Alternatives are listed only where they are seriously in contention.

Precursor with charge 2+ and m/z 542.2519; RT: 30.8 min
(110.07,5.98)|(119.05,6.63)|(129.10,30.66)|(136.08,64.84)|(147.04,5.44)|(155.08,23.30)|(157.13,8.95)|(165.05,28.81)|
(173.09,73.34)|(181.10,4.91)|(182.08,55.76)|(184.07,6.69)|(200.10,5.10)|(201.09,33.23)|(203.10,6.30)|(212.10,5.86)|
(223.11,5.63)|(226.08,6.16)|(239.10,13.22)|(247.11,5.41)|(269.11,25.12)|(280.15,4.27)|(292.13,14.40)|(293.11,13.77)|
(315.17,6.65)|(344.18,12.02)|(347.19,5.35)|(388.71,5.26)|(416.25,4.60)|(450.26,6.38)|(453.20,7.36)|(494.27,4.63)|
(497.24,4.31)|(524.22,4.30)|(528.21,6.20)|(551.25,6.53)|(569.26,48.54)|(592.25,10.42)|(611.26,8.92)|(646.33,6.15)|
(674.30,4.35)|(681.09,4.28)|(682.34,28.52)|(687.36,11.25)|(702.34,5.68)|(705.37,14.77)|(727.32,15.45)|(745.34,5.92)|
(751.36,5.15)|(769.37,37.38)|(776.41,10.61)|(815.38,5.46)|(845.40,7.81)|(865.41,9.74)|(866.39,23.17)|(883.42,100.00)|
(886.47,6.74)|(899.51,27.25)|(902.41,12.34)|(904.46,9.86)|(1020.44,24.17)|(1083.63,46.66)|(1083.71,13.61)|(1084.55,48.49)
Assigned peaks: Y immonium (136.08), a2 (173.09), y1 (182.08), b2 (201.09), y2 (239.10), int(NSL) (315.17), int(SLKS) (416.25), b5-H2O (497.24), y5-H2O (551.25), y5 (569.26), y6 (682.34), y7-H2O (751.36), y7 (769.37), b8 (845.40), y8-H2O (865.41), y8-NH3 (866.39), y8 (883.42), b9 (902.41)
Match: AENSLKSDGY
Confidence: high
Monoisotopic mass: 1082.4880 Da; Protein match: Selenocysteine insertion sequence-binding protein 2 (SECISBP2, Q96T21); Location: 185-194; Taxon: Homo sapiens; Residues the ladder does not order: A1-E2, K6-D8

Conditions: Taxonomy: Homo sapiens. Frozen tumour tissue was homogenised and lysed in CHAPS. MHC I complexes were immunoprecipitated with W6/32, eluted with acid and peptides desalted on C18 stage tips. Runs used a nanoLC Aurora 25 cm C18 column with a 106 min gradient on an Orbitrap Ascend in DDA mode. Sample details: material: primary tumor tissue (sigmoid colon); clinical group: colon adenocarcinoma; extract: HLA class I peptides (W6/32 immunoprecipitation). No digest: the peptides were measured without adding a protease. The instrument used was Orbitrap Ascend.